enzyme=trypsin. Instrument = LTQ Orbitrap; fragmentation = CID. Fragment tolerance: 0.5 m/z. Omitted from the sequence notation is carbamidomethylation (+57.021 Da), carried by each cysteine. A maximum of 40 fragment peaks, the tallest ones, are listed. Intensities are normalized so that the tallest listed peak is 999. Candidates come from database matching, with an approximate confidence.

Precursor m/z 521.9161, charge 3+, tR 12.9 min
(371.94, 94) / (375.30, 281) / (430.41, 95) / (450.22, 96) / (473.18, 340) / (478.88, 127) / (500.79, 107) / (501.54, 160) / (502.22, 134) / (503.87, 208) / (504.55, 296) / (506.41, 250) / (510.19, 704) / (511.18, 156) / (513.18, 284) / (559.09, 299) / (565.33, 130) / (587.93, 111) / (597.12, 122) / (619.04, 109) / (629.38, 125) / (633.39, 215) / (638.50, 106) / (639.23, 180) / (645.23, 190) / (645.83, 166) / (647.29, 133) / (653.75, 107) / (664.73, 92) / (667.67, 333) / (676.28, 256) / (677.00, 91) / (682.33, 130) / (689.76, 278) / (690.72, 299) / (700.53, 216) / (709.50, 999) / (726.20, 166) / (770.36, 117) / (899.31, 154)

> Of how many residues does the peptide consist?
Length: 15 residues.

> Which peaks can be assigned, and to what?
b9^2+ 450.22
b12^2+ 587.93
b13^2+ 645.23
y6-H2O 647.29
y13^2+ 676.28
b14^2+ 709.50
y14^2+ 726.20
b8 770.36

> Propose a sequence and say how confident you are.
IVSKAEAAEM(ox)AGDQQ
Estimated confidence: near certain, 99%
Other contenders: none found

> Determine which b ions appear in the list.
b8, b9, b12, b13 and b14.

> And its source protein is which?
Large ribosomal subunit protein uL16 (rplP, A0A136WD98, Anaerotignum neopropionicum), residues 131 to 145.